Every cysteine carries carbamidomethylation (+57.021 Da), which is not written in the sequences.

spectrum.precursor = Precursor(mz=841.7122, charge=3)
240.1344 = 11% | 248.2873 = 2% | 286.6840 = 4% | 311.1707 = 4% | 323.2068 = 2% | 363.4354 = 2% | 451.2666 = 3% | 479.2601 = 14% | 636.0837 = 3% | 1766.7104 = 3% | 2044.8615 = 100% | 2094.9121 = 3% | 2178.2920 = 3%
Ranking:
#1 [Gln->pyro-Glu]-QKPAAPPSSEENEEDEDDGAIRR (confidence 0.60)
Measured neutral mass: 2522.115 Da
Matched peaks:
240.1344 = 11% <b2> | 248.2873 = 2% <unassigned> | 286.6840 = 4% <y5^2> | 311.1707 = 4% <unassigned> | 323.2068 = 2% <unassigned> | 363.4354 = 2% <unassigned> | 451.2666 = 3% <a5> | 479.2601 = 14% <b5> | 636.0837 = 3% <unassigned> | 1766.7104 = 3% <unassigned> | 2044.8615 = 100% <y18> | 2094.9121 = 3% <unassigned> | 2178.2920 = 3% <unassigned>

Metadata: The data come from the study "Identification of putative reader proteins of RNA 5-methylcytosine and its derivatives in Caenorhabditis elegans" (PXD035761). The sample comes from Caenorhabditis elegans. Recorded for this sample: material: whole worm lysate, RNA bait pulldown; time: gravid adult; medium: NGM plates with E. coli HB101. Digestion protease: trypsin. Run on Q Exactive. The peak lists were processed by MaxQuant, which moves fragments of known charge to their 1+ m/z.